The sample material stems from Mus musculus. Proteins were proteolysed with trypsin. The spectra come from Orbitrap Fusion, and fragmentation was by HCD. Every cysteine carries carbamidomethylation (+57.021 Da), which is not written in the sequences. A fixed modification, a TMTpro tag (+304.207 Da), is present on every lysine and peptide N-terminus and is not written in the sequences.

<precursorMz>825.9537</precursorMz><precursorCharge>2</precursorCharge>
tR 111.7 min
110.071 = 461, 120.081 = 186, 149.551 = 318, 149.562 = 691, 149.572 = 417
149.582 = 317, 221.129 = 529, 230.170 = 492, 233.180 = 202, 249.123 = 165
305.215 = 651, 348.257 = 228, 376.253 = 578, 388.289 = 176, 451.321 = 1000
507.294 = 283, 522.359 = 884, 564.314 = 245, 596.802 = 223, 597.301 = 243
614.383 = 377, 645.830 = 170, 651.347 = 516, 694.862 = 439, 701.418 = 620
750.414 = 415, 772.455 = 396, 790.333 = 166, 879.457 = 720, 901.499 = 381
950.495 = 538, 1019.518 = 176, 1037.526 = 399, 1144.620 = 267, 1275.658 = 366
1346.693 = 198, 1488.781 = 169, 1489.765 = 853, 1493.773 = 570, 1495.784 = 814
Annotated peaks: y1 451.321; b6 879.457; cleaved tag 305.215; y3 701.418; b1 376.253; b7 950.495; b4 651.347; b5 750.414; b8 1037.526; y4 772.455; y5 901.499; y2 614.383; y9 1275.658; b2 507.294; y8 1144.620; b3 564.314; a1 348.257; b8-H2O 1019.518
Possible identities:
- AMGSVEASYK, very strong, 99%
Modified residues: only the fixed ones
Chemical formula: C60[13C]14H121N13[15N]4O22S
Calculated monoisotopic mass: 1649.8944 Da
Mass error: -0.9 ppm
Bond coverage: 9 of 9
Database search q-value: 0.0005
Source protein: Isoform M1 of Pyruvate kinase PKM (Pkm, P52480-2)
Residues: 413-422
Species: Mus musculus
Measured neutral mass: 1649.893 Da
Order not fixed by the main ion series: none